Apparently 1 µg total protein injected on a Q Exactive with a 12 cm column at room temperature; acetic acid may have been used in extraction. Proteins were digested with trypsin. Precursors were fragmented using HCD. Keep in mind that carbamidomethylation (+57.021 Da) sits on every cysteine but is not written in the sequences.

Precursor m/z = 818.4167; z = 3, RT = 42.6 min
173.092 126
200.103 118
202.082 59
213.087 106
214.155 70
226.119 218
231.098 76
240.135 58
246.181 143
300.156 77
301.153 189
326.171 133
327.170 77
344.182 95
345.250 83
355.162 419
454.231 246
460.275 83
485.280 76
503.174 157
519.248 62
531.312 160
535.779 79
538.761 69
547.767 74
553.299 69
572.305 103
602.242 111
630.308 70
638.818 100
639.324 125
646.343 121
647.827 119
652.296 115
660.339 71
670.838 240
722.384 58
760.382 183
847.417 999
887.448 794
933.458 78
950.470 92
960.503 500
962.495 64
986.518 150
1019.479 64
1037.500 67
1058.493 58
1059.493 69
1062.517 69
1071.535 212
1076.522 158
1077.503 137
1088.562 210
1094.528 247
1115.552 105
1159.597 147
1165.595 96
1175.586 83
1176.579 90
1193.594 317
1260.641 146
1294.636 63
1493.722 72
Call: ETLLQHNNSGVTAQISNDADVVK (firm, 99%)
PTMs: none | Formula: C102H169N31O39 | Calculated monoisotopic mass: 2452.2194 Da | Error: +3.6 ppm | Share of listed intensity explained: 64% | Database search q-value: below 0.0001 | Observed mass: 2452.228 Da
Peak identities:
- 173.092: int(TA)
- 200.103: int(AQ)
- 202.082: int(NS)
- 213.087: b2-H2O
- 231.098: b2
- 246.181: y2
- 301.153: int(TAQ)
- 326.171: b3-H2O
- 344.182: b3
- 345.250: y3
- 460.275: y4
- 519.248: b9²⁺
- 531.312: y5
- 535.779: y10-H2O²⁺
- 538.761: b10-H2O²⁺
- 547.767: b10²⁺
- 638.818: b12-H2O²⁺
- 639.324: b12-H2O²⁺ 13C
- 646.343: y6
- 647.827: b12²⁺
- 722.384: b6
- 760.382: y7
- 847.417: y8
- 933.458: b8-NH3
- 950.470: b8
- 960.503: y9
- 1019.479: b9-H2O
- 1037.500: b9
- 1071.535: y10-NH3
- 1076.522: b10-H2O
- 1077.503: b10-NH3
- 1088.562: y10
- 1094.528: b10
- 1159.597: y11
- 1165.595: a11
- 1175.586: b11-H2O
- 1176.579: b11-NH3
- 1193.594: b11
- 1260.641: y12
- 1294.636: b12
- 1493.722: b14